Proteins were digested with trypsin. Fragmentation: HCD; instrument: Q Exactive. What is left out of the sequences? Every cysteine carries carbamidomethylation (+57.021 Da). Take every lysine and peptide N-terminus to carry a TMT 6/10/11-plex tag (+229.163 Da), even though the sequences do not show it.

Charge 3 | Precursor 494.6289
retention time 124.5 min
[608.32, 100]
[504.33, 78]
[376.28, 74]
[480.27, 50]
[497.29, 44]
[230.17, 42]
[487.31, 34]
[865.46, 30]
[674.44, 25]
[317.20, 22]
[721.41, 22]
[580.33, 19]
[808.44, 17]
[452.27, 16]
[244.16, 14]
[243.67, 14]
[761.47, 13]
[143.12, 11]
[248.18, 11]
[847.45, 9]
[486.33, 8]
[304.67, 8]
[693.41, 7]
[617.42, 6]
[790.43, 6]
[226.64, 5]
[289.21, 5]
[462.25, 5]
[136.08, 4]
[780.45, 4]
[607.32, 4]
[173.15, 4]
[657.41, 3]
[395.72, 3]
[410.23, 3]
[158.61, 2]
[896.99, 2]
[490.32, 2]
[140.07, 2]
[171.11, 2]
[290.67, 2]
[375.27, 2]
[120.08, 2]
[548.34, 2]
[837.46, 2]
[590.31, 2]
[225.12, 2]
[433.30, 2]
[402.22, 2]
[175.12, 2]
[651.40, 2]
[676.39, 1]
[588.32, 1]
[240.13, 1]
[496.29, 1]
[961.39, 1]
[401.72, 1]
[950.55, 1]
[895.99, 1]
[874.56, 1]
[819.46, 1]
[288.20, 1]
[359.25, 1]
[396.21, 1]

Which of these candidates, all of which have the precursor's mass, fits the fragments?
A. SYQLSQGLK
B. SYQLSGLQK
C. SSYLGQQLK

SYQLSGLQK, labeled B. Count the b and y ions that match: 9 for A, 12 for B and 4 for C.

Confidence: confident, 99%
Interpreted peaks:
136.08 → imm Y
143.12 → int(GL-CO)
171.11 → int(GL)
230.17 → intact tag
244.16 → y2-NH3^2
289.21 → a1
317.20 → b1
359.25 → y1-NH3
376.28 → y1
452.27 → a2
462.25 → b2-H2O
480.27 → b2
486.33 → y2-H2O
487.31 → y2-NH3
504.33 → y2
580.33 → a3
590.31 → b3-H2O
608.32 → b3
617.42 → y3
657.41 → y4-NH3
674.44 → y4
693.41 → a4
721.41 → b4
761.47 → y5
780.45 → a5
790.43 → b5-H2O
808.44 → b5
837.46 → a6
847.45 → b6-H2O
865.46 → b6
874.56 → y6